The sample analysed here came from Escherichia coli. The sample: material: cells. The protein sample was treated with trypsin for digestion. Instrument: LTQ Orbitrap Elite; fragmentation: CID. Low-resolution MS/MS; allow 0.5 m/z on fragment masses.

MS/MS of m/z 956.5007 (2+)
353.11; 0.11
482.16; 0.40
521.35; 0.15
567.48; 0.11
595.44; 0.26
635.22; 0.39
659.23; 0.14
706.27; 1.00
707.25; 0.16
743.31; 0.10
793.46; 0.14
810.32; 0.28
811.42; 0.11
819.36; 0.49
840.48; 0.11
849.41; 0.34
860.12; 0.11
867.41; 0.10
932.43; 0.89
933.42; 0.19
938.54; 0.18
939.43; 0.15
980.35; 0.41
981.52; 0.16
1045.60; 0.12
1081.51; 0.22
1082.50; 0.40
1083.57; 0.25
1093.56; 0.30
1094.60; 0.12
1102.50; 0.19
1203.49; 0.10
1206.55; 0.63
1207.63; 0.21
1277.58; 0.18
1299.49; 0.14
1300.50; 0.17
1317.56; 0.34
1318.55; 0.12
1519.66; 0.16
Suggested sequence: [Gln->pyro-Glu]-QIQEINTGILIANGADMK (99%)
Mods: cyclisation to pyroglutamate on the N-terminus | Calculated monoisotopic mass: 1910.9772 Da | Cleavages seen: 12 of 17 | Organism: Escherichia coli
Marked peaks: [(706.27, "y7"), (932.43, "y9"), (1206.55, "b11"), (819.36, "y8"), (980.35, "b9"), (482.16, "b4"), (635.22, "y6"), (849.41, "b8-H2O"), (1317.56, "y13"), (1093.56, "b10"), (810.32, "b7"), (595.44, "b5"), (1207.63, "b11 isotope"), (933.42, "y9 isotope"), (1102.50, "y11"), (1277.58, "b12"), (1300.50, "y13-NH3"), (1519.66, "b15"), (707.25, "y7 isotope"), (981.52, "b9 isotope"), (521.35, "y5"), (659.23, "y13(2+)"), (1045.60, "y10"), (1318.55, "y13 isotope"), (1094.60, "b10 isotope"), (811.42, "b7 isotope"), (353.11, "b3"), (867.41, "b8"), (1203.49, "y12")]